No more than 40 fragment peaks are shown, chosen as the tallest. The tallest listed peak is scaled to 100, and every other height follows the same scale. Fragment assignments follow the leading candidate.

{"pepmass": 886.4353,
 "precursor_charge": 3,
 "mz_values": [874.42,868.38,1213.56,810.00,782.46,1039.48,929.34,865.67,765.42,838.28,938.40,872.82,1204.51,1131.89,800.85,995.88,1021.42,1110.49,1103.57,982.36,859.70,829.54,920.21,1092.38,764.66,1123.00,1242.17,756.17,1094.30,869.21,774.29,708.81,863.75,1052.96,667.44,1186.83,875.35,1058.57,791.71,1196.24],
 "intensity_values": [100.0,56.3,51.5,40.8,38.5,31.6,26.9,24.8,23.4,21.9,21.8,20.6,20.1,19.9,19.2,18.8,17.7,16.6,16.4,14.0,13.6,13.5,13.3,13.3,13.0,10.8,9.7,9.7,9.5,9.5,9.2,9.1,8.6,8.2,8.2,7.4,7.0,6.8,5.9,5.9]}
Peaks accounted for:
mz,ion
667.44,y6 or b13^2+
765.42,b15-H2O^2+ or y7-NH3
774.29,b15^2+
782.46,y7
810.00,b16^2+
829.54,b17-H2O^2+
938.40,b19^2+
982.36,y9
995.88,b20^2+
1021.42,y10-H2O
1039.48,y10
1052.96,b21^2+
1058.57,y21-H2O^2+
1103.57,b22^2+
1110.49,y11
1196.24,y24^2+
1213.56,b24^2+
1242.17,b25^2+
Likeliest peptide: EHGSLPQTDALIATLAGSLDNTGYGR
Chance of being right: 90%
Other contenders: none found
Calculated mass: 2656.3093 Da; Error: -9.5 ppm; Intensity explained: 44%; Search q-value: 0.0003; Protein: Os02g0771200 protein (Os02g0771200, Q6ZHH2); Residues: 157-182; Species: Oryza sativa; Observed mass: 2656.284 Da; Stretches of unproven order: E1-H2, G3-L15, S18-L19, G23-Y24

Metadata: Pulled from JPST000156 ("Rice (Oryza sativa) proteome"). The material is from Oryza sativa. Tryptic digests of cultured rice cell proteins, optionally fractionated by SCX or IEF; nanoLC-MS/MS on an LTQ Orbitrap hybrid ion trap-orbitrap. The peptides come from proteins digested with trypsin. The data come from LTQ Orbitrap. MS2 resolution: low (0.5 m/z tolerance).